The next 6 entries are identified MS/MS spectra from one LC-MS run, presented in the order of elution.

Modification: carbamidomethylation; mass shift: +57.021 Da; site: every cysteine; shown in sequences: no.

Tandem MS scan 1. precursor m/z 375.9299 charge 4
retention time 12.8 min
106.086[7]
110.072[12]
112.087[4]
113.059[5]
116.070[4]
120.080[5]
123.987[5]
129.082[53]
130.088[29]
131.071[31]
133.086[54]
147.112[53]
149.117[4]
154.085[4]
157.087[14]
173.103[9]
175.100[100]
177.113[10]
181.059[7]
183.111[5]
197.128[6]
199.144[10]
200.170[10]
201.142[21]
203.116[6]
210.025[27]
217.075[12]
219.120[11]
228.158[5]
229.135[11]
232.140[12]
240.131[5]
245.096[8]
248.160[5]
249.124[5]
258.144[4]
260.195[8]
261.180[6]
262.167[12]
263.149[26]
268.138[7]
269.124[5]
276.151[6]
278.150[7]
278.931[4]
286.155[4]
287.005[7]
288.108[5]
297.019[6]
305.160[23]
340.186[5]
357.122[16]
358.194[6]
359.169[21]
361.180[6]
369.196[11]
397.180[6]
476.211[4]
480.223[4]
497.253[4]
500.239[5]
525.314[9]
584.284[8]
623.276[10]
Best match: EREM(ox)QNLSQHGR (0.90)
Matched intensity: 10%
Identified fragments: imm H = 110.072, y2 = 232.140, y3 = 369.196, y5 = 584.284, b2-18 = 268.138, b3-18 = 397.180, y6-18^2+ = 340.186, b2-17 = 269.124, y4 = 497.253, y4-17 = 480.223, imm R-17 = 112.087

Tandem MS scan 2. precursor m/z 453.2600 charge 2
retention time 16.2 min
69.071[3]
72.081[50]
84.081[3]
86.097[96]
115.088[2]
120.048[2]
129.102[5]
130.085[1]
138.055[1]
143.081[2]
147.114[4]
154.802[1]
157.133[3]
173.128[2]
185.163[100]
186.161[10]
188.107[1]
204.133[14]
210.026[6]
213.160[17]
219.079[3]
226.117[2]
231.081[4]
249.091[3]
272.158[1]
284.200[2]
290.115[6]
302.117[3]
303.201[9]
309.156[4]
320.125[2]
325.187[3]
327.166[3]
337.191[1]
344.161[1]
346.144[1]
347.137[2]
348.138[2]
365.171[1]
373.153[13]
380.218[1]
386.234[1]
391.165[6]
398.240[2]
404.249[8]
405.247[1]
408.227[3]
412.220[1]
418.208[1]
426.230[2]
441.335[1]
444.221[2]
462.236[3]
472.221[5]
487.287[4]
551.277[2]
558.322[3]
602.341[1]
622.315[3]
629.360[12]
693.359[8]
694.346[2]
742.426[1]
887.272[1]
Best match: VIAAM(ox)TVGK (0.85) or VIASMTVGK (0.15)
Another sequence also explains some of the peaks.
Matched intensity: 80%
Identified fragments, assuming the first: a2 = 185.163, imm L/I = 86.097, imm V = 72.081, b2 = 213.160, y2 = 204.133, y7-64 = 629.360, y3 = 303.201, y4 = 404.249, y7 = 693.359, internal AAM(ox)T = 391.165, internal AAM(ox) = 290.115, y1-18 = 129.102, y1 = 147.114, internal M(ox)T-18 = 231.081, y5-64 = 487.287, internal AM(ox)T-18 = 302.117, y6 = 622.315, y6-64 = 558.322, internal M(ox)T = 249.091, imm K-17 = 84.081, internal AM(ox) = 219.079, y5 = 551.277, internal AA = 143.081, internal AA-28 = 115.088, internal AM(ox)T = 320.125, b3 = 284.200, y4-18 = 386.234, y1-17 = 130.085

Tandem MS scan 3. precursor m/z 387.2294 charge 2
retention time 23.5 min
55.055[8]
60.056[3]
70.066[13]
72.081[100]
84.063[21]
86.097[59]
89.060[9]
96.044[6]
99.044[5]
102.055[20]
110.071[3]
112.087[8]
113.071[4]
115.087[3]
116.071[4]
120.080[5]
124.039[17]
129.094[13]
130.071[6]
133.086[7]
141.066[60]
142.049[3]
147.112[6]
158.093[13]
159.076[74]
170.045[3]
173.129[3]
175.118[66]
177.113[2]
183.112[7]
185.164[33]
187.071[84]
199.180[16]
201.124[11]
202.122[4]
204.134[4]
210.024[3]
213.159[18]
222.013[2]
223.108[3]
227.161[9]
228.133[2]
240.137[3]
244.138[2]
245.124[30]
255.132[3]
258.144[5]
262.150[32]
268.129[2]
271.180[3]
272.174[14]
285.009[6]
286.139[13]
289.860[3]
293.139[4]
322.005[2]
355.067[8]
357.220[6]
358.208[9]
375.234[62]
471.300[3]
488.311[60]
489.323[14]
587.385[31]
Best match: GEVLISR (0.95)
Matched intensity: 65%
Identified fragments: imm V = 72.081, b2 = 187.071, a2 = 159.076, y1 = 175.118, y3 = 375.234, imm L/I = 86.097, internal VL-28 = 185.164, y2 = 262.150, y5 = 587.385, y2-17 = 245.124, imm E = 102.055, internal VL = 213.159, y1-17 = 158.093, b3 = 286.139, internal IS = 201.124, y3-17 = 358.208, imm R-17 = 112.087, internal IS-18 = 183.112, y3-18 = 357.220, a3 = 258.144, internal IS-28 = 173.129, b3-18 = 268.129, y2-18 = 244.138

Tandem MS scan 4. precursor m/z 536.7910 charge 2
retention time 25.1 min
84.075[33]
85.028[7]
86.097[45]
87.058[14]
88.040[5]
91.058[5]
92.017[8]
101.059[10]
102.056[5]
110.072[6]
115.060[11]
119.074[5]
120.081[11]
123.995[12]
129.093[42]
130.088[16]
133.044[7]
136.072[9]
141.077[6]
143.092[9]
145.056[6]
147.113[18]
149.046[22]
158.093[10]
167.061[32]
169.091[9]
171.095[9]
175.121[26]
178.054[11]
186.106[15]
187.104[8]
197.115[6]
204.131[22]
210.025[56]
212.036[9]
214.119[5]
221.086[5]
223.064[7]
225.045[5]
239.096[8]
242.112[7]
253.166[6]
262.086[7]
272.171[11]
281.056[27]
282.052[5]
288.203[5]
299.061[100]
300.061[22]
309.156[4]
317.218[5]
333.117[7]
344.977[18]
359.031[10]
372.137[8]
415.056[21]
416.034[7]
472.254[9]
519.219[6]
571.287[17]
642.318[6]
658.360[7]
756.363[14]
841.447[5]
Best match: LRDADANLGK (0.99)
Matched intensity: 17%
Identified fragments: imm L/I = 86.097, y2 = 204.131, y1 = 147.113, b5 = 571.287, y1-17 = 130.088, b7 = 756.363, b6 = 642.318, b2-17 = 253.166, imm D = 88.040, y3 = 317.218

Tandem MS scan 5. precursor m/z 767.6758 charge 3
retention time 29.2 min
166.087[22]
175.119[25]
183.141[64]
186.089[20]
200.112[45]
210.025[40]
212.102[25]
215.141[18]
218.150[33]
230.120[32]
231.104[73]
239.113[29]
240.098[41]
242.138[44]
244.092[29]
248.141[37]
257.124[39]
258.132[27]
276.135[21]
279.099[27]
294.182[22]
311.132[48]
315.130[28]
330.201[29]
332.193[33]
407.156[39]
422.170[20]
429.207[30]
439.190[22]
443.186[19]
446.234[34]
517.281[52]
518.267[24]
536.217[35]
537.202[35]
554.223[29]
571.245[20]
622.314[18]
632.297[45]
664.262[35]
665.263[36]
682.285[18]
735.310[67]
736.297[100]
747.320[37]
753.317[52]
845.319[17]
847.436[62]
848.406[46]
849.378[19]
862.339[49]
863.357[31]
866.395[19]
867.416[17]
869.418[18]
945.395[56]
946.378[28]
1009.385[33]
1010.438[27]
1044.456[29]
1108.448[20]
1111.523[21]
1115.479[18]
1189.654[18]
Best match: QFYDQALQQAVM(ox)DDDANNAK (0.99)
Matched intensity: 54%
Identified fragments: b6-17 = 736.297, b6-18 = 735.310, b6 = 753.317, y5 = 517.281, y8 = 862.339, b7-18 = 848.406, y6 = 632.297, internal YDQ = 407.156, internal QQ = 257.124, a2 = 248.141, y7 = 747.320, b5-17 = 665.263, b5-18 = 664.262, b4-18 = 536.217, b4-17 = 537.202, y4 = 446.234, y9 = 1009.385, y3 = 332.193, y2 = 218.150, y4-17 = 429.207, b4 = 554.223, internal DQ = 244.092, y10-64 = 1044.456, internal DQA = 315.130, internal YD = 279.099, b3 = 439.190, b2 = 276.135, b3-17 = 422.170, y10 = 1108.448, b7-17 = 849.378, b7 = 866.395, b5 = 682.285, y8-17 = 845.319

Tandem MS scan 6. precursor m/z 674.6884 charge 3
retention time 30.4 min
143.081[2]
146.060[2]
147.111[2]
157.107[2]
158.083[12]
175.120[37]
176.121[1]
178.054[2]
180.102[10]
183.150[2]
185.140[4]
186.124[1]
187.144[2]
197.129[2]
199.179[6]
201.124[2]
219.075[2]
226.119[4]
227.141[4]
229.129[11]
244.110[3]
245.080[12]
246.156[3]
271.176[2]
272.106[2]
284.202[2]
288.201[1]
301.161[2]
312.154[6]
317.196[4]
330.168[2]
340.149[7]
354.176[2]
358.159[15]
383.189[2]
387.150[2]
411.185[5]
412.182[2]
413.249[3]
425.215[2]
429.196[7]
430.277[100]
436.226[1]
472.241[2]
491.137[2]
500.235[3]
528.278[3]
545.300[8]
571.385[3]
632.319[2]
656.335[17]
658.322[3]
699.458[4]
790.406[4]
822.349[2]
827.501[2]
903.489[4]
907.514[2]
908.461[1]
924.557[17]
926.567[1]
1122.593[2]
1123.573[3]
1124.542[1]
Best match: IM(ox)DSFKNM(ox)VPQQALVIR (0.90)
Matched intensity: 21%
Identified fragments: y1 = 175.120, y8 = 924.557, b3-64 = 312.154, y6 = 699.458, y5 = 571.385, y7 = 827.501, b2-64 = 197.129, y1-18 = 157.107, y8-17 = 907.514, y2-17 = 271.176, y2 = 288.201

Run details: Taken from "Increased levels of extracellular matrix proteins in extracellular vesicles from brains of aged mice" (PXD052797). The sample under study is from Mus musculus. The study asks how aging changes the amount and protein cargo of extracellular vesicles in the mouse brain. EV fractions were isolated from hemibrains of 4-, 12- and 22-month-old mice (6 per age, both sexes) and profiled by label-free proteomics. Hemibrains collagenase-digested, differential centrifugation, sucrose gradient ultracentrifugation (EV fraction 2); 5 µg protein SDS-PAGE, three gel fractions per lane, trypsin digestion; LC-MS/MS on Q Exactive HF-X; spectral counting. Recorded for this sample: strain: C57BL/6J; material: brain extracellular vesicles. enzyme=trypsin.